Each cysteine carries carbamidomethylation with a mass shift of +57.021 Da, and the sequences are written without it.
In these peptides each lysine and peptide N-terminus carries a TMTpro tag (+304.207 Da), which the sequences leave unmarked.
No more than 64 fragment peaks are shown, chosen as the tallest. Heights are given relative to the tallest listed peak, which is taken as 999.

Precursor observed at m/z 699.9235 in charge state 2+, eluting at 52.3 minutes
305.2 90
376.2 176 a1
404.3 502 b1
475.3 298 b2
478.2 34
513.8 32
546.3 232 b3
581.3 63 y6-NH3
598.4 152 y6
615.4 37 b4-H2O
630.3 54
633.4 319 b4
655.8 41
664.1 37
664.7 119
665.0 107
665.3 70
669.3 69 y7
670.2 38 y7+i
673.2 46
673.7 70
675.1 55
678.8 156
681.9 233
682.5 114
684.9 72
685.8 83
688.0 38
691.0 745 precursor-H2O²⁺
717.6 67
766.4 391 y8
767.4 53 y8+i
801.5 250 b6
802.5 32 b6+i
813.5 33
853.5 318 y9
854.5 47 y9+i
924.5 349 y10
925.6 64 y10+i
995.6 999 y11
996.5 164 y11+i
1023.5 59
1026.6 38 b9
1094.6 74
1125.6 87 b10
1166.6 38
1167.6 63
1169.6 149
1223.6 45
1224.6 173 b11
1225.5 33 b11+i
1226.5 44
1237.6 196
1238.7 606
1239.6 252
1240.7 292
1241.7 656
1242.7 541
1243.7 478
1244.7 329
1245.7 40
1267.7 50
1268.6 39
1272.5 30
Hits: {"VAASPAPGAVVR": "very high, 99%"}
PTMs: only the fixed ones | Molecular formula: C56[13C]7H108N16[15N]2O17 | Error: +0.6 ppm | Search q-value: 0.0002 | From protein: 4-diphosphocytidyl-2-C-methyl-D-erythritol kinase (ispE, A0A291QA46) | Location: 284-295 | Measured neutral mass: 1397.832 Da

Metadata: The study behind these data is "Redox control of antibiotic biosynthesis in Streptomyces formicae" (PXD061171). Sample source (organism): Streptomyces formicae. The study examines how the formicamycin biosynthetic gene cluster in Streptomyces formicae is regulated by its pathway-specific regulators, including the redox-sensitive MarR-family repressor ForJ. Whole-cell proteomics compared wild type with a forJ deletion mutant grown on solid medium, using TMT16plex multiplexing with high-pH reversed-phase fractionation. The digestion used trypsin. Spectra were acquired by CID fragmentation; the instrument was Orbitrap Eclipse. Fragment tolerance: 0.5 m/z.